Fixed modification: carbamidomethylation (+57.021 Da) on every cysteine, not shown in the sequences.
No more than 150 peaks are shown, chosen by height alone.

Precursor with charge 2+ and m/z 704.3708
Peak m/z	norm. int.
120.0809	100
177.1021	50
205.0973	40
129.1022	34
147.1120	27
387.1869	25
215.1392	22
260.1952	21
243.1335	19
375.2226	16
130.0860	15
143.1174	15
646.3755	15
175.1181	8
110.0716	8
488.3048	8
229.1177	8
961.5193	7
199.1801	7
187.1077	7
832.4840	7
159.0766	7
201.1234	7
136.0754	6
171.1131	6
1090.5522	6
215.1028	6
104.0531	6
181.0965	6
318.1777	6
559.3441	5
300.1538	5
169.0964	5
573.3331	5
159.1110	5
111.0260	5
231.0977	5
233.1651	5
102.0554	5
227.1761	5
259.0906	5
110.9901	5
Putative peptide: GFLEESVSALDIK [confident, 99%]
Formula: C63H102N14O22
Explained intensity: 84%
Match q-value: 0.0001
Organism: Homo sapiens
Observed mass: 1406.727 Da
Fragment annotation: 147.1120 is y1, 260.1952 is y2, 375.2226 is y3, 488.3048 is y4, 559.3441 is y5, 646.3755 is y6, 832.4840 is y8, 961.5193 is y9, 1090.5522 is y10, 205.0973 is b2, 318.1777 is b3, 129.1022 is y1-H2O, 130.0860 is y1-NH3, 177.1021 is a2, 159.0766 is internal SA, 159.1110 is internal SV-CO, 169.0964 is internal SV-H2O, 187.1077 is internal SV, 201.1234 is internal LD-CO, 215.1392 is internal LE-CO, 229.1177 is internal LD, 231.0977 is internal EE-CO, 243.1335 is internal LE, 259.0906 is internal EE, 300.1538 is internal ALD, 387.1869 is internal SALD, 102.0554 is immonium E, 120.0809 is immonium F

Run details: Species: Homo sapiens. Recorded for this sample: material: skin, inner arm (sun-protected); extract: cellular fraction (NaCl/CHAPS). Digestion of the proteins employed trypsin. Recorded on LTQ Orbitrap Velos.